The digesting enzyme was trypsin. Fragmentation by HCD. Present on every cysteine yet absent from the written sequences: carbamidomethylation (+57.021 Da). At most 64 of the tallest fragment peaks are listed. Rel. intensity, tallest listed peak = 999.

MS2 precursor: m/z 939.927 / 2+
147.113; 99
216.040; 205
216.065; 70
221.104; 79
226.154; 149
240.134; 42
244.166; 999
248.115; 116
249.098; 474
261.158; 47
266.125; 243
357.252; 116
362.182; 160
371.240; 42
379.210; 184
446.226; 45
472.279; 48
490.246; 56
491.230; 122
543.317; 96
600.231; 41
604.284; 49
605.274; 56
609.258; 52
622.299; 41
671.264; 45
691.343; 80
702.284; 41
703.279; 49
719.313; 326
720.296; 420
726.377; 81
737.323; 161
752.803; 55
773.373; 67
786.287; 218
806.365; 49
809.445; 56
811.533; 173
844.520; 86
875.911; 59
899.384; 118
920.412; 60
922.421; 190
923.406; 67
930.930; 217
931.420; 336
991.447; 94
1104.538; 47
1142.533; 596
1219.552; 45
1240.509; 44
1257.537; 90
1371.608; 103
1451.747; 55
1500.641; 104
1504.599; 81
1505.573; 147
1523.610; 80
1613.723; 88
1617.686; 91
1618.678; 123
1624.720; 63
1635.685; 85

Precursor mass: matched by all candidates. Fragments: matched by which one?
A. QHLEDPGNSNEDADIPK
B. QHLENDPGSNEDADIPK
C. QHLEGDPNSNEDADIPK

Answer: B (QHLENDPGSNEDADIPK).

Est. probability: 99%
Interpreted peaks:
* 244.166 = y_2
* 1142.533 = y_11
* 249.098 = b_2-NH3
* 720.296 = b_6-NH3
* 931.420 = parent-NH3^2+
* 719.313 = b_6-H2O
* 266.125 = b_2
* 930.930 = parent-H2O^2+
* 379.210 = b_3
* 737.323 = b_6
* 362.182 = b_3-NH3
* 226.154 = y_2-H2O
* 1505.573 = b_14-NH3
* 1618.678 = b_15-NH3
* 491.230 = b_4-NH3
* 248.115 = b_2-H2O
* 357.252 = y_3
* 1500.641 = y_14
* 1371.608 = y_13
* 147.113 = y_1
* 543.317 = y_5
* 1617.686 = b_15-H2O
* 1613.723 = y_15
* 1635.685 = b_15
* 1504.599 = b_14-H2O
* 875.911 = y_16^2+
* 605.274 = b_5-NH3
* 490.246 = b_4-H2O
* 752.803 = b_14-H2O^2+
* 604.284 = b_5-H2O
* 472.279 = y_4
* 600.231 = int(PGSNED)
* 622.299 = b_5